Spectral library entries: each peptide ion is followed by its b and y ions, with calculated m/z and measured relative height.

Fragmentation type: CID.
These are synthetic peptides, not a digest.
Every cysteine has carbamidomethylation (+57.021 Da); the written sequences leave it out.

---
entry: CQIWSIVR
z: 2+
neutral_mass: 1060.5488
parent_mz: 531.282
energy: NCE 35
peakList:
  - mz: 175.12
    intensity: 5
    label: "y1"
  - mz: 274.19
    intensity: 11
    label: "y2"
  - mz: 289.10
    intensity: 47
    label: "b2"
  - mz: 387.24
    intensity: 11
    label: "y6²⁺"
  - mz: 387.27
    intensity: 11
    label: "y3"
  - mz: 402.18
    intensity: 45
    label: "b3"
  - mz: 451.27
    intensity: 1
    label: "y7²⁺"
  - mz: 474.30
    intensity: 44
    label: "y4"
  - mz: 588.26
    intensity: 9
    label: "b4"
  - mz: 660.38
    intensity: 100
    label: "y5"
  - mz: 675.29
    intensity: 3
    label: "b5"
  - mz: 773.47
    intensity: 87
    label: "y6"
  - mz: 788.38
    intensity: 2
    label: "b6"
  - mz: 887.44
    intensity: 4
    label: "b7"
  - mz: 901.53
    intensity: 1
    label: "y7"

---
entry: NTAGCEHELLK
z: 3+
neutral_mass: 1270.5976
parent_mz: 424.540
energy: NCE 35
peakList:
  - mz: 147.11
    intensity: 2
    label: "y1"
  - mz: 187.14
    intensity: 2
    label: "y3²⁺"
  - mz: 216.10
    intensity: 13
    label: "b2"
  - mz: 260.20
    intensity: 1
    label: "y2"
  - mz: 287.14
    intensity: 2
    label: "b3"
  - mz: 320.19
    intensity: 1
    label: "y5²⁺"
  - mz: 344.16
    intensity: 1
    label: "b4"
  - mz: 373.28
    intensity: 3
    label: "y3"
  - mz: 384.72
    intensity: 2
    label: "y6²⁺"
  - mz: 385.65
    intensity: 1
    label: "b7²⁺"
  - mz: 450.17
    intensity: 1
    label: "b8²⁺"
  - mz: 464.73
    intensity: 1
    label: "y7²⁺"
  - mz: 493.24
    intensity: 30
    label: "y8²⁺"
  - mz: 502.32
    intensity: 1
    label: "y4"
  - mz: 504.19
    intensity: 1
    label: "b5"
  - mz: 506.71
    intensity: 1
    label: "b9²⁺"
  - mz: 528.76
    intensity: 100
    label: "y9²⁺"
  - mz: 563.25
    intensity: 4
    label: "b10²⁺"
  - mz: 579.28
    intensity: 10
    label: "y10²⁺"
  - mz: 633.23
    intensity: 1
    label: "b6"
  - mz: 639.38
    intensity: 1
    label: "y5"
  - mz: 768.43
    intensity: 1
    label: "y6"
  - mz: 770.29
    intensity: 1
    label: "b7"
  - mz: 899.33
    intensity: 1
    label: "b8"
  - mz: 928.46
    intensity: 1
    label: "y7"
  - mz: 1012.42
    intensity: 1
    label: "b9"

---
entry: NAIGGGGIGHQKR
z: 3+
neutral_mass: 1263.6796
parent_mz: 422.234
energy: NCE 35
peakList:
  - mz: 152.11
    intensity: 1
    label: "y2²⁺"
  - mz: 175.12
    intensity: 8
    label: "y1"
  - mz: 186.09
    intensity: 10
    label: "b2"
  - mz: 216.14
    intensity: 3
    label: "y3²⁺"
  - mz: 284.67
    intensity: 2
    label: "y4²⁺"
  - mz: 299.17
    intensity: 20
    label: "b3"
  - mz: 303.21
    intensity: 2
    label: "y2"
  - mz: 313.18
    intensity: 2
    label: "y5²⁺"
  - mz: 356.19
    intensity: 9
    label: "b4"
  - mz: 398.23
    intensity: 8
    label: "y7²⁺"
  - mz: 413.21
    intensity: 36
    label: "b5"
  - mz: 426.74
    intensity: 2
    label: "y8²⁺"
  - mz: 431.27
    intensity: 3
    label: "y3"
  - mz: 455.25
    intensity: 7
    label: "y9²⁺"
  - mz: 470.24
    intensity: 2
    label: "b6"
  - mz: 483.77
    intensity: 65
    label: "y10²⁺"
  - mz: 527.26
    intensity: 5
    label: "b7"
  - mz: 540.31
    intensity: 100
    label: "y11²⁺"
  - mz: 545.79
    intensity: 3
    label: "b12²⁺"
  - mz: 568.33
    intensity: 19
    label: "y4"
  - mz: 575.83
    intensity: 14
    label: "y12²⁺"
  - mz: 625.35
    intensity: 1
    label: "y5"
  - mz: 640.34
    intensity: 1
    label: "b8"
  - mz: 697.36
    intensity: 2
    label: "b9"
  - mz: 738.44
    intensity: 1
    label: "y6"
  - mz: 795.46
    intensity: 1
    label: "y7"
  - mz: 834.42
    intensity: 1
    label: "b10"
  - mz: 962.48
    intensity: 1
    label: "b11"
  - mz: 966.52
    intensity: 1
    label: "y10"

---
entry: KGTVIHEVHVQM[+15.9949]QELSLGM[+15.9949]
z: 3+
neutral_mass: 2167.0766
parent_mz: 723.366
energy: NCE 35
peakList:
  - mz: 223.07
    intensity: 8
    label: "y2"
  - mz: 250.17
    intensity: 1
    label: "b5²⁺"
  - mz: 287.17
    intensity: 1
    label: "b3"
  - mz: 318.70
    intensity: 1
    label: "b6²⁺"
  - mz: 336.16
    intensity: 5
    label: "y3"
  - mz: 383.22
    intensity: 1
    label: "b7²⁺"
  - mz: 386.24
    intensity: 1
    label: "b4"
  - mz: 423.19
    intensity: 8
    label: "y4"
  - mz: 499.32
    intensity: 1
    label: "b5"
  - mz: 501.28
    intensity: 1
    label: "b9²⁺"
  - mz: 536.27
    intensity: 4
    label: "y5"
  - mz: 614.84
    intensity: 2
    label: "b11²⁺"
  - mz: 636.38
    intensity: 2
    label: "b6"
  - mz: 665.32
    intensity: 2
    label: "y6"
  - mz: 688.36
    intensity: 4
    label: "b12²⁺"
  - mz: 752.39
    intensity: 4
    label: "b13²⁺"
  - mz: 765.43
    intensity: 2
    label: "b7"
  - mz: 793.38
    intensity: 1
    label: "y7"
  - mz: 816.91
    intensity: 11
    label: "b14²⁺"
  - mz: 835.39
    intensity: 1
    label: "y14²⁺"
  - mz: 864.49
    intensity: 2
    label: "b8"
  - mz: 873.45
    intensity: 48
    label: "b15²⁺"
  - mz: 916.97
    intensity: 40
    label: "b16²⁺"
  - mz: 940.41
    intensity: 1
    label: "y8"
  - mz: 941.46
    intensity: 2
    label: "y16²⁺"
  - mz: 973.51
    intensity: 100
    label: "b17²⁺"
  - mz: 1002.02
    intensity: 70
    label: "b18²⁺"
  - mz: 1020.50
    intensity: 5
    label: "y18²⁺"
  - mz: 1068.47
    intensity: 1
    label: "y9"
  - mz: 1100.62
    intensity: 1
    label: "b10"
  - mz: 1167.54
    intensity: 1
    label: "y10"
  - mz: 1228.68
    intensity: 1
    label: "b11"
  - mz: 1304.60
    intensity: 1
    label: "y11"
  - mz: 1403.67
    intensity: 1
    label: "y12"

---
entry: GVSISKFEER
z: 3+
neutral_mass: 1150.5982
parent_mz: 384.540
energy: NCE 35
peakList:
  - mz: 157.10
    intensity: 12
    label: "b2"
  - mz: 175.12
    intensity: 1
    label: "y1"
  - mz: 217.11
    intensity: 1
    label: "y3²⁺"
  - mz: 244.13
    intensity: 2
    label: "b3"
  - mz: 286.67
    intensity: 1
    label: "b6²⁺"
  - mz: 290.64
    intensity: 1
    label: "y4²⁺"
  - mz: 304.16
    intensity: 1
    label: "y2"
  - mz: 354.69
    intensity: 2
    label: "y5²⁺"
  - mz: 357.21
    intensity: 1
    label: "b4"
  - mz: 360.21
    intensity: 1
    label: "b7²⁺"
  - mz: 398.20
    intensity: 9
    label: "y6²⁺"
  - mz: 424.73
    intensity: 1
    label: "b8²⁺"
  - mz: 433.20
    intensity: 1
    label: "y3"
  - mz: 444.25
    intensity: 1
    label: "b5"
  - mz: 454.75
    intensity: 7
    label: "y7²⁺"
  - mz: 489.25
    intensity: 2
    label: "b9²⁺"
  - mz: 498.26
    intensity: 100
    label: "y8²⁺"
  - mz: 547.80
    intensity: 1
    label: "y9²⁺"
  - mz: 572.34
    intensity: 1
    label: "b6"
  - mz: 580.27
    intensity: 1
    label: "y4"
  - mz: 908.48
    intensity: 1
    label: "y7"